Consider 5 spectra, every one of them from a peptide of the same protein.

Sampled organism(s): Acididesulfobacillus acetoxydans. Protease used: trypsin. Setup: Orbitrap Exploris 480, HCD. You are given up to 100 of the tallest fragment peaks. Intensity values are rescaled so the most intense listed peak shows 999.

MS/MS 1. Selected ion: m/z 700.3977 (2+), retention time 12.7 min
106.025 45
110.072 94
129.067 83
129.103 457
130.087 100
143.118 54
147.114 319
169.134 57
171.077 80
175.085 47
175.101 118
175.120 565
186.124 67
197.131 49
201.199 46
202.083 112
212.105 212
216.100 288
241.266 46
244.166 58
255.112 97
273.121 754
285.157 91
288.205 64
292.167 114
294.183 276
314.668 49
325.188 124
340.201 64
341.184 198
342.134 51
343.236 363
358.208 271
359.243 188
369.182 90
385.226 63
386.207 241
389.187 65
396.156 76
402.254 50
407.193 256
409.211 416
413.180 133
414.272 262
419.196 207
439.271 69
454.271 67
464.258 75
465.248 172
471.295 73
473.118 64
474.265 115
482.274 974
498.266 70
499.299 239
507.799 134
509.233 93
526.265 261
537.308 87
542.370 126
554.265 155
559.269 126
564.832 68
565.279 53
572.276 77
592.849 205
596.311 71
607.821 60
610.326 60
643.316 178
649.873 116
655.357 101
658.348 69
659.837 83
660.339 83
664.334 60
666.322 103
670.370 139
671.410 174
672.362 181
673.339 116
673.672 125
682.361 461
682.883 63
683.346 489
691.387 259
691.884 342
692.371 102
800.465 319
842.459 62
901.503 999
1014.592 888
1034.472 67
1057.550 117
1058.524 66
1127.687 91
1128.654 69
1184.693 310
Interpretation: TNGLLTEEKAPVK [secure, 99%]
Explained peaks: y1-18 (129.103), y1-17 (130.087), y1 (147.114), b2 (216.100), b3-18 (255.112), b3 (273.121), internal NGL (285.157), y3 (343.236), a4 (358.208), b4-17 (369.182), b4 (386.207), y4 (414.272), a5 (471.295), b5 (499.299), y9^2 (507.799), y5 (542.370), y11^2 (592.849), y12^2 (649.873), y6 (671.410), prec-18^2 (691.387), prec-17^2 (691.884), y7 (800.465), y8 (901.503), y9 (1014.592), b10 (1057.550), y10 (1127.687), y11 (1184.693)

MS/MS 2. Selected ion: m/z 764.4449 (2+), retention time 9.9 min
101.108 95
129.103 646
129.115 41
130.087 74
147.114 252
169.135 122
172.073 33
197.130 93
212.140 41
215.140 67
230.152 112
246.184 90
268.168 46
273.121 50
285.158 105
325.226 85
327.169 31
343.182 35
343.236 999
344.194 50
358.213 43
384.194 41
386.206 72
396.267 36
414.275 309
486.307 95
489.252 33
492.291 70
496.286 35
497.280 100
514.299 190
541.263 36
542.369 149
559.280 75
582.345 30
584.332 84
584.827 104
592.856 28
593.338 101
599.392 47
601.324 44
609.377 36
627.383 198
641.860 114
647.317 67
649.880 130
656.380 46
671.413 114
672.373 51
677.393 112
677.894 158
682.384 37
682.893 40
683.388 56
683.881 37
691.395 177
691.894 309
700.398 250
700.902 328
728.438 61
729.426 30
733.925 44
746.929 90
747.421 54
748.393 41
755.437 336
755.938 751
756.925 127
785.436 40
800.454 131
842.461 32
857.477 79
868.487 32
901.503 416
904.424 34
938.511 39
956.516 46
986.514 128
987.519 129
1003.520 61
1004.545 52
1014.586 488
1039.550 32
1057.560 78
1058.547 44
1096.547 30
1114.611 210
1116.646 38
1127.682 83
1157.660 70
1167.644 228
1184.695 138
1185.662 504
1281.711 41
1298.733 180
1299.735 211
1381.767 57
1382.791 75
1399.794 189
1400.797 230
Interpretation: KTNGLLTEEKAPVK [secure, 99%]
Explained peaks: a1 (101.108), y1-18 (129.103), y1-17 (130.087), y1 (147.114), internal PV-28 (169.135), internal NG (172.073), internal PV (197.130), b2-18 (212.140), internal LT (215.140), b2 (230.152), y2 (246.184), internal APV (268.168), internal TNG (273.121), internal NGL (285.158), y3-18 (325.226), b3-17 (327.169), y3 (343.236), b3 (344.194), b4-17 (384.194), internal TNGL (386.206), y4 (414.275), a5 (486.307), b5-18 (496.286), b5-17 (497.280), b5 (514.299), y5 (542.369), b11-18^2 (584.332), b11-17^2 (584.827), y11^2 (592.856), b11^2 (593.338), a6 (599.392), b6-18 (609.377), b6 (627.383), b12^2 (641.860), y12^2 (649.880), y6 (671.413), b13-18^2 (682.384), b13^2 (691.395), y13-17^2 (691.894), y13^2 (700.398), y13^2 13C (700.902), b7 (728.438), prec-18^2 (755.437), prec-17^2 (755.938), y7 (800.454), b8 (857.477), y8 (901.503), b9 (986.514), b9 13C (987.519), y9 (1014.586), b10 (1114.611), y10 (1127.682), a11 (1157.660), b11-18 (1167.644), y11 (1184.695), b11 (1185.662), y12-17 (1281.711), y12 (1298.733), y12 13C (1299.735), b13 (1381.767), y13 (1399.794), y13 13C (1400.797)

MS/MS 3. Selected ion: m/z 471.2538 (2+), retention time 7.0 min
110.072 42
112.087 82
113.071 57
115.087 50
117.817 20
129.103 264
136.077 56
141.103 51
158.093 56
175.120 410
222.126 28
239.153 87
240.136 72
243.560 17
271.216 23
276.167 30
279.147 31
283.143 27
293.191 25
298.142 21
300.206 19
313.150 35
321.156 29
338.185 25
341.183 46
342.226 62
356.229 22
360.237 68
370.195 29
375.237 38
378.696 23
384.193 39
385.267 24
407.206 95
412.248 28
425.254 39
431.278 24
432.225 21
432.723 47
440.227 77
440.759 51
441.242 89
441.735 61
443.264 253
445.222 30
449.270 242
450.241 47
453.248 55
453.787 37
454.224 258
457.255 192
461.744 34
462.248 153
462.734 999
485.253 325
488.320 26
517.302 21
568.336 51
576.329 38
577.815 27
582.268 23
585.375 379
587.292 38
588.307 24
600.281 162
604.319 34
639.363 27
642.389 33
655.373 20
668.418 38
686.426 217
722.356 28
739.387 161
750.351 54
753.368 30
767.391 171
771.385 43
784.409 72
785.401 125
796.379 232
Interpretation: KGRDFYR [secure, 99%]
Explained peaks: immonium R-17 (112.087), immonium Y (136.077), y1-17 (158.093), y1 (175.120), y2-17 (321.156), y2 (338.185), b3 (342.226), y5^2 (378.696), b6^2 (384.193), y6^2 (407.206), b4-17 (440.227), b4 (457.255), prec-18^2 (462.248), prec-17^2 (462.734), y3 (485.253), a5 (576.329), y4-18 (582.268), b5-17 (587.292), y4 (600.281), b5 (604.319), b6-17 (750.351), b6 (767.391), y6-17 (796.379)
Probable second peptide in the scan: QKTPLVTR [z=2] - y2 (276.167), y3 (375.237), y4 (488.320), y5 (585.375), y6 (686.426)

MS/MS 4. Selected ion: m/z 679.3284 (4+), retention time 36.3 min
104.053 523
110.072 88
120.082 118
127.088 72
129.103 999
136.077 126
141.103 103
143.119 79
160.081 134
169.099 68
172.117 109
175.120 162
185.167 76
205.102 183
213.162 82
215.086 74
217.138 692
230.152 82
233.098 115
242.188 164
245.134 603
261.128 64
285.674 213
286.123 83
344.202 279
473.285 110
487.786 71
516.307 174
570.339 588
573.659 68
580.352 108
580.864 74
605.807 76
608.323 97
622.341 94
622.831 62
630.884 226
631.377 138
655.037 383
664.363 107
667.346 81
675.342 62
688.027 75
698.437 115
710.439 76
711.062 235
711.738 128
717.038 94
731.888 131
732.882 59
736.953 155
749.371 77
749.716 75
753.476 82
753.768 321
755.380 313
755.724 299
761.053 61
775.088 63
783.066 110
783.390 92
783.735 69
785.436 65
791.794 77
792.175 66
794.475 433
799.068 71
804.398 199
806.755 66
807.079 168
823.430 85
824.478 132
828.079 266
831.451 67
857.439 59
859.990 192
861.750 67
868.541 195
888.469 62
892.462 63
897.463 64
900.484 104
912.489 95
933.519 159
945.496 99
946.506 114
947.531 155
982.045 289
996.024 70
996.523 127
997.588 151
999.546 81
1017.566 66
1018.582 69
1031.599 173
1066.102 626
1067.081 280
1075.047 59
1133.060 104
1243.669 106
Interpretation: MTAM(+15.99)DSATNNAKEMIDRLTLAMNR [secure, 99%]
Explained peaks: immonium M (104.053), y1 (175.120), a2 (205.102), b2-18 (215.086), b2 (233.098), b3-18 (286.123), y8^2 (487.786), y18^3 (688.027), y19^3 (717.038), y12^2 (731.888), y20^3 (755.380), y21^3 (804.398), y22^3 (828.079), y14^2 (831.451), y23^3 (861.750), y15^2 (888.469), y16^2 (945.496), y17^2 (996.024), y17^2 13C (996.523), y19^2 (1075.047)
Probable second peptide in the scan: MLVLKPAPFMDIVTKYGIKPGAVAR [z=4] - b2 (245.134), b3 (344.202), y5 (473.285), y6 (570.339), y7 (698.437), b7 (753.476), y9 (868.541), b11 (1243.669)

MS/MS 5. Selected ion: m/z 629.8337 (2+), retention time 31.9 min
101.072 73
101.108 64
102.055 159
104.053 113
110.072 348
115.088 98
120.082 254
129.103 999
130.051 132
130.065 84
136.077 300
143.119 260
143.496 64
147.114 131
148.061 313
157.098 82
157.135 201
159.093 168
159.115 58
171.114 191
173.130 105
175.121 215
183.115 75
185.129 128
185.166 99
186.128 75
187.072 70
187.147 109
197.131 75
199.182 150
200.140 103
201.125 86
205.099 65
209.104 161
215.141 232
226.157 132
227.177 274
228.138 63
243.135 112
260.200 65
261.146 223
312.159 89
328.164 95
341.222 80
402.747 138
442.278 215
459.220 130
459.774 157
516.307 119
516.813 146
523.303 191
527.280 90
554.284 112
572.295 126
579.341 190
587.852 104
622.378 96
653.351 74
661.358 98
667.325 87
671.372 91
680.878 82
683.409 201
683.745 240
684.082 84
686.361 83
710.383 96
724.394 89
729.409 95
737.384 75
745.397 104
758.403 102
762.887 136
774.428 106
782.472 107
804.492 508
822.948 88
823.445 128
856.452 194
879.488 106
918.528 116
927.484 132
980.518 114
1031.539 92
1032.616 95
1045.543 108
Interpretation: EISEIVGGAAALE [secure, 99%]
Explained peaks: a1 (102.055), y1-18 (130.051), y1 (148.061), a2 (215.141), b2 (243.135), y2 (261.146), b3-18 (312.159), b4 (459.220), b5-18 (554.284), b5 (572.295), b6-18 (653.351), b6 (671.372), b7-18 (710.383), b9 (856.452), b10 (927.484), b11-18 (980.518)

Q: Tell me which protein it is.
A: ATP synthase gamma chain (atpG, A0A8S0XUT9).

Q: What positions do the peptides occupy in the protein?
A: KTNGLLTEEKAPVK (98-111), TNGLLTEEKAPVK (99-111), KGRDFYR (118-124), MTAMDSATNNAKEMIDRLTLAMNR (237-260), EISEIVGGAAALE (269-281).

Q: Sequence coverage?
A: Residues covered: 58; residues in the protein: 281; coverage: 21%.